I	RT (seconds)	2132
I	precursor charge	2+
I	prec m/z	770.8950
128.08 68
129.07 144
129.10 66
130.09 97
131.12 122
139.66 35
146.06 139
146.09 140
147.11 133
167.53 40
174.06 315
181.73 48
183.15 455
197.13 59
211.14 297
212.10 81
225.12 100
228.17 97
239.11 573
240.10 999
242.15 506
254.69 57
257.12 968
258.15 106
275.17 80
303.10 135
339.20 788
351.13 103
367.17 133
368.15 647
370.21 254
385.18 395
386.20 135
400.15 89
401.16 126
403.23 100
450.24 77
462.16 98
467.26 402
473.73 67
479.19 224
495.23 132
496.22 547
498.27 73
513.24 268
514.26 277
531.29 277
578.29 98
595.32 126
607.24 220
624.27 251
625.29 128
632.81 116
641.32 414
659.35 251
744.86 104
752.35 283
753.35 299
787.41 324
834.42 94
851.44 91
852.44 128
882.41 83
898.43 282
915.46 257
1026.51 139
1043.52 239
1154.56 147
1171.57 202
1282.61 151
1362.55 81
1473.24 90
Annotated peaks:
147.11,y1
275.17,y2
403.23,y3
531.29,y4
659.35,y5
787.41,y6
915.46,y7
129.10,y1-H2O
130.09,y1-NH3
258.15,y2-NH3
514.26,y4-NH3
898.43,y7-NH3
Suggested sequence: (ac)-AQQQKQQQQQQK
Posterior probability: 0.90
PTMs: acetylation on the N-terminus
Calculated mass: 1539.7754 Da
From protein: Protein Shroom4 (SHROOM4, Q9ULL8)
Organism: Homo sapiens
Observed mass: 1539.775 Da
Order not shown by the fragments: A1-K5

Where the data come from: Species: Homo sapiens. Spectra were acquired by HCD fragmentation.